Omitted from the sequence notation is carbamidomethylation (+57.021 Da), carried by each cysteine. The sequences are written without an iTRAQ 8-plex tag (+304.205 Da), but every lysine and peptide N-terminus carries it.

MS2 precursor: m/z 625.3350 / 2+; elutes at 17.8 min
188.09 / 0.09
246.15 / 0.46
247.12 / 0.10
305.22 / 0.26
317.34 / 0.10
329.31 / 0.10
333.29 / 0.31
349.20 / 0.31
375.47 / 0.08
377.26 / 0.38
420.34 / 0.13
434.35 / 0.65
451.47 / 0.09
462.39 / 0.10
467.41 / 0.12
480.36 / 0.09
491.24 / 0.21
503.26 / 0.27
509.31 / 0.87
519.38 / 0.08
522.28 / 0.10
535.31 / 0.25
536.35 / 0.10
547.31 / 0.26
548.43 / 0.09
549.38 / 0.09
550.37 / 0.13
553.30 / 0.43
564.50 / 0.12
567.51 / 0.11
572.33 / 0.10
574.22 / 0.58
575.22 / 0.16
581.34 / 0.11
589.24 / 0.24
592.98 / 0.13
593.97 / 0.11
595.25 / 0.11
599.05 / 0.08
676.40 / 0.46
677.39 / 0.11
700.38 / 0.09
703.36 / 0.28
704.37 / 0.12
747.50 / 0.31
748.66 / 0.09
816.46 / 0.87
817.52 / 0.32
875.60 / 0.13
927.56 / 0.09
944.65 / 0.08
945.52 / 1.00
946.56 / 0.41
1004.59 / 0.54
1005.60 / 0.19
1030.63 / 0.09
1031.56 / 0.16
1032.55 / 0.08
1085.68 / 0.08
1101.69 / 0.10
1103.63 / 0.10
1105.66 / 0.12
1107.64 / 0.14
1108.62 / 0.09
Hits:
- ELEAQEAR (99%)
Chemical formula: C45[13C]7H88N15[15N]O19
Calculated monoisotopic mass: 1248.6617 Da
Mass error: -5.0 ppm
Share of listed intensity explained: 42%
Bonds covered: 6 of 7
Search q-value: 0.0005
Neutral mass: 1248.655 Da
Order not fixed by the main ion series: A7-R8
Annotation: y2 (246.15); b1 (434.35); y4 (503.26); a2 (519.38); b2 (547.31); b2 M+1 (548.43); y5 (574.22); y5 M+1 (575.22); b3 (676.40); b3 M+1 (677.39); y6 (703.36); y6 M+1 (704.37); b4 (747.50); b4 M+1 (748.66); y7 (816.46); y7 M+1 (817.52); b5 (875.60); b6 (1004.59); b6 M+1 (1005.60)

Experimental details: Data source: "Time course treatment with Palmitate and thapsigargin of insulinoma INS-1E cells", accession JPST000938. Sample origin: Rattus rattus. Conditions of this sample: material: INS-1E insulinoma cells; strain: INS-1E. Proteins were proteolysed with trypsin. Recorded with CID fragmentation (instrument: LTQ Orbitrap Velos). Low-resolution MS/MS; allow 0.5 m/z on fragment masses.